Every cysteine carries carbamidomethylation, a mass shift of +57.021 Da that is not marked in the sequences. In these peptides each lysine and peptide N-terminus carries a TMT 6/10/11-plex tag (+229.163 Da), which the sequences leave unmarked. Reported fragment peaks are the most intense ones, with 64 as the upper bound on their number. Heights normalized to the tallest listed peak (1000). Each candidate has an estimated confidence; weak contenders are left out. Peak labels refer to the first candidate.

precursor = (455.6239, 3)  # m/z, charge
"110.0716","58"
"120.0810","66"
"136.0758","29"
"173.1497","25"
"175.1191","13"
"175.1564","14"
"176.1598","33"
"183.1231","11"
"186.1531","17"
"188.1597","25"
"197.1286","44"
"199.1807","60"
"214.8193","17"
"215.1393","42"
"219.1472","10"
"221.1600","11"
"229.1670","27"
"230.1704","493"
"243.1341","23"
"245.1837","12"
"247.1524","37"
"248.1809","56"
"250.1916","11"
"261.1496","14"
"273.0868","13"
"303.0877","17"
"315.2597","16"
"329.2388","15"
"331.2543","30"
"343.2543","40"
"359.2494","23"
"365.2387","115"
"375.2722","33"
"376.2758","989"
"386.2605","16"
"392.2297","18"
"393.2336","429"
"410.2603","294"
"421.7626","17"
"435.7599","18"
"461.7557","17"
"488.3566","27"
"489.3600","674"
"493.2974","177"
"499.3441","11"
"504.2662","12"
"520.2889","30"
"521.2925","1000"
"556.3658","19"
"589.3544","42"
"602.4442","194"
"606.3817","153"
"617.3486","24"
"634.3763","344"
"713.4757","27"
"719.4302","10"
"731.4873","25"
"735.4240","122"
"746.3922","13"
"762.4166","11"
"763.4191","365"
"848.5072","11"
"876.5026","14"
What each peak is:
* 376.2758 = y1+
* 489.3600 = y2+
* 245.1837 = y2++
* 602.4442 = y3+
* 731.4873 = y4+
* 393.2336 = b1+
* 521.2925 = b2+
* 634.3763 = b3+
* 763.4191 = b4+
* 876.5026 = b5+
* 359.2494 = y1-NH3+
* 713.4757 = y4-H2O+
* 504.2662 = b2-NH3+
* 617.3486 = b3-NH3+
* 746.3922 = b4-NH3+
* 365.2387 = a1+
* 493.2974 = a2+
* 606.3817 = a3+
* 735.4240 = a4+
* 848.5072 = a5+
* 215.1393 = internal LE-CO
* 243.1341 = internal LE
* 136.0758 = immonium Y
* 230.1704 = tag ion
Peptide call: YQLEIIK
Est. probability: 98%
PTMs: only the fixed ones
Formula: C59[13C]8H111N11[15N]2O16
Calculated monoisotopic mass: 1363.8481 Da
Precursor mass error: +1.3 ppm
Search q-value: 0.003
Residues whose order the peaks leave open: none

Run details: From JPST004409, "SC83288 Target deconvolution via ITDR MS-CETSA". The origin of the sample is Plasmodium falciparum. Target deconvolution of the antimalarial compound SC83288 in live Plasmodium falciparum using isothermal dose-response mass spectrometry cellular thermal shift assay (ITDR-MS-CETSA). Cells were treated with a 10-point drug concentration range plus DMSO, heated at one of four temperatures (37, 50, 55, 60 °C), and the dose series was multiplexed by TMT labelling and split into 20 high-pH fractions per temperature. For digestion, trypsin was used. Fragmentation by HCD; spectra measured on Q Exactive.